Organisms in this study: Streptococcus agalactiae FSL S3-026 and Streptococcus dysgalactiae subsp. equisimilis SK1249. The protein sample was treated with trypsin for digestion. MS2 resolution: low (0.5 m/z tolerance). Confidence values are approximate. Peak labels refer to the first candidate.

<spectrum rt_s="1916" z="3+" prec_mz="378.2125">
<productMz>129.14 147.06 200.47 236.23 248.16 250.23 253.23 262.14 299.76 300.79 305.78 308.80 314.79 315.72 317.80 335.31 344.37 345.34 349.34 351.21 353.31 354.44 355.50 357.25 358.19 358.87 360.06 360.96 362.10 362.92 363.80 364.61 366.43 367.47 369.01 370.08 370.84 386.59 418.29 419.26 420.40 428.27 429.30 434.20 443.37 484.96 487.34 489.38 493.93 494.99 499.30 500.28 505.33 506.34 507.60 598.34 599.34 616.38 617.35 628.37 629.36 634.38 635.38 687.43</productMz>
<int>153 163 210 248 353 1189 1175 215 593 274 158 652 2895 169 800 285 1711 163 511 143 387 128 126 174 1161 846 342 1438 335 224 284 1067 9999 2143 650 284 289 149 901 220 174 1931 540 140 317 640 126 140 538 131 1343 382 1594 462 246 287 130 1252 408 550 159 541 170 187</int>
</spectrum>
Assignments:
- y2 +TK, 248.16
- y4 +GL, 418.29
- y5 +S, 505.33
- y5(2+), 253.23
- y6 +E, 634.38
- y6(2+), 317.80
- y7(2+) +A, 353.31
- b4, 428.27
- b5 +A, 499.30
- b5(2+), 250.23
- b6 +E, 628.37
- b6(2+), 314.79
- b7(2+) +S, 358.19
- b9(2+) +GL, 443.37
- y6-H2O, 616.38
- y4 M+1, 419.26
- b5 M+1, 500.28
- y5 M+1, 506.34
- b6 M+1, 629.36
- y6 M+1, 635.38
Proposed peptide: KEGLAESGLTK (prob. 0.99)
Calculated monoisotopic mass: 1131.6136 Da; Backbone bonds with an ion: 5 of 10; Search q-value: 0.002; Observed mass: 1131.616 Da; Specificity: one end was not made by the enzyme; Order not fixed by the main ion series: K1-L4, G8-L9, T10-K11